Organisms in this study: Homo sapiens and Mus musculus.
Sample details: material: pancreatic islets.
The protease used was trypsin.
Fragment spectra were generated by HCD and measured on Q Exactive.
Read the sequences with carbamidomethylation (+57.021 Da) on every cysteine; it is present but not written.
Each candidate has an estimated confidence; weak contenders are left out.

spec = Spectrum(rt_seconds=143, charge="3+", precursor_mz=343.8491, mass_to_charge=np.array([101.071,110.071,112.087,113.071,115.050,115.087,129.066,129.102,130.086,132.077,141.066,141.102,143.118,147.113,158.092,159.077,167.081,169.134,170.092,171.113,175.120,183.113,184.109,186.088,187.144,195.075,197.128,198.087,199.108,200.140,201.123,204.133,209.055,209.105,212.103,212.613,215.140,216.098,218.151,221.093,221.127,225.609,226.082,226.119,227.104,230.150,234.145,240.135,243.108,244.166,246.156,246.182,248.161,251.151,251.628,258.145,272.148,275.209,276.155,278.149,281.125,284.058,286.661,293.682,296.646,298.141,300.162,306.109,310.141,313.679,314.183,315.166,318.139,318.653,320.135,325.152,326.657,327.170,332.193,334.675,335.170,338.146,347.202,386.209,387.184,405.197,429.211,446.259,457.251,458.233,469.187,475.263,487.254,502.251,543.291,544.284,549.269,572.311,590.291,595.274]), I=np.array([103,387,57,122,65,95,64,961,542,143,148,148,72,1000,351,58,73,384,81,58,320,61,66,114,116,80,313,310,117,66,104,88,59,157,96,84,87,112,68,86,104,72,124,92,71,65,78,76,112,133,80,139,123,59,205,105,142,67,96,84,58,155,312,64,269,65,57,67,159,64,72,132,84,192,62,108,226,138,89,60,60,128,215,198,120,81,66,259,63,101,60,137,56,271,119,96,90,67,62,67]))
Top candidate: KAEGTPNQGK
Match probability: 0.99
Chemical formula: C42H72N14O16 | Monoisotopic mass: 1028.5251 Da | Backbone bonds with an ion: 6 of 9 | Order not shown by the fragments: K1-A2, E3-G4, P6-N7
Fragment matches:
147.113 → y1
204.133 → y2
332.193 → y3
543.291 → y5
272.148 → y5^2
200.140 → b2
386.209 → b4
487.254 → b5
129.102 → y1-18
130.086 → y1-17
314.183 → y3-18
315.166 → y3-17
429.211 → y4-17
183.113 → b2-17
405.197 → b8-17^2
101.071 → imm Q